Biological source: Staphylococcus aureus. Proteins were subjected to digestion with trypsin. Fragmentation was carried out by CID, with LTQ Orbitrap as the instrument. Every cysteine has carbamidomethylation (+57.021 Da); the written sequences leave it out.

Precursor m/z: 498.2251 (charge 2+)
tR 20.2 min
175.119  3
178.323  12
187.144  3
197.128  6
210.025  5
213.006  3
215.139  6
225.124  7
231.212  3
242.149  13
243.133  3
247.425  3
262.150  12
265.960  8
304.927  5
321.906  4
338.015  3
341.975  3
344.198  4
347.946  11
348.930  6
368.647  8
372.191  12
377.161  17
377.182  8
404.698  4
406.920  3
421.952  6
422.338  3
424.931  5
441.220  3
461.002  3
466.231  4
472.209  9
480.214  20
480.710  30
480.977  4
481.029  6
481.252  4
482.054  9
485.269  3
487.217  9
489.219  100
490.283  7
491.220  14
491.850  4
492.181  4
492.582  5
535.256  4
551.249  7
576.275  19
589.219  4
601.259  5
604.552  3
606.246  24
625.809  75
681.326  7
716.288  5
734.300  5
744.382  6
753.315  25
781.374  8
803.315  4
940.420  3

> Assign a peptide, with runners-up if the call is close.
{"ELFDNDSR": "secure"}

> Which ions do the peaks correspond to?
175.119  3 y1
178.323  12 unknown
187.144  3 unknown
197.128  6 unknown
210.025  5 unknown
213.006  3 unknown
215.139  6 a2
225.124  7 b2-H2O
231.212  3 unknown
242.149  13 unknown
243.133  3 b2
247.425  3 unknown
262.150  12 y2
265.960  8 unknown
304.927  5 unknown
321.906  4 unknown
338.015  3 unknown
341.975  3 unknown
344.198  4 unknown
347.946  11 unknown
348.930  6 unknown
368.647  8 y6-NH3++
372.191  12 b3-H2O
377.161  17 y6++
377.182  8 y3
404.698  4 unknown
406.920  3 unknown
421.952  6 unknown
422.338  3 unknown
424.931  5 unknown
441.220  3 unknown
461.002  3 unknown
466.231  4 unknown
472.209  9 unknown
480.214  20 unknown
480.710  30 unknown
480.977  4 unknown
481.029  6 unknown
481.252  4 unknown
482.054  9 unknown
485.269  3 unknown
487.217  9 b4-H2O
489.219  100 prec-H2O++
490.283  7 unknown
491.220  14 y4
491.850  4 unknown
492.181  4 unknown
492.582  5 unknown
535.256  4 unknown
551.249  7 unknown
576.275  19 unknown
589.219  4 y5-NH3
601.259  5 b5-H2O
604.552  3 unknown
606.246  24 y5
625.809  75 unknown
681.326  7 unknown
716.288  5 b6-H2O
734.300  5 b6
744.382  6 unknown
753.315  25 y6
781.374  8 unknown
803.315  4 b7-H2O
940.420  3 unknown

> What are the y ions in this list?
y1, y2, y3, y4, y5 and y6.

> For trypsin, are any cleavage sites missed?
None present.

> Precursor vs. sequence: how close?
We calculate m/z 498.2251, so the error is +0.1 ppm.

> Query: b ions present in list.
b2 and b6.